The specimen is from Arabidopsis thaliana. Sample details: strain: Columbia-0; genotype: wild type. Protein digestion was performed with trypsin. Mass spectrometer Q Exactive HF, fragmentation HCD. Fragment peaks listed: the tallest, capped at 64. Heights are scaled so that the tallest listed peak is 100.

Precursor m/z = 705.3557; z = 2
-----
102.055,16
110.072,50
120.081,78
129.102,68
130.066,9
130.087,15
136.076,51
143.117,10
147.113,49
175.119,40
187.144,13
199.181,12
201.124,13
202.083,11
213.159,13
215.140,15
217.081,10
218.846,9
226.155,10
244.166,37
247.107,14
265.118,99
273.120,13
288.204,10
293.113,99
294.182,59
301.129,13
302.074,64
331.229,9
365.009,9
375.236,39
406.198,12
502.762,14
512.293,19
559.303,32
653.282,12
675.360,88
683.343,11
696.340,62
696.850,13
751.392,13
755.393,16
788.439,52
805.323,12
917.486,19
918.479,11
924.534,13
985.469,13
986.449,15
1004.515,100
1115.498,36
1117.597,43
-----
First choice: EYLSEIYHSIR (almost certain)
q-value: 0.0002
Identified fragments: y_1 at 175.119 | y_2 at 288.204 | y_3 at 375.236 | y_4 at 512.293 | y_5 at 675.360 | y_6 at 788.439 | y_7 at 917.486 | y_8 at 1004.515 | y_8^2 at 502.762 | y_9 at 1117.597 | y_9^2 at 559.303 | b_2 at 293.113 | b_3 at 406.198 | a_1 at 102.055 | a_2 at 265.118 | p-NH3^2 at 696.850 | internal LS at 201.124 | internal SE at 217.081 | internal YH at 301.129 | H immonium at 110.072 | Y immonium at 136.076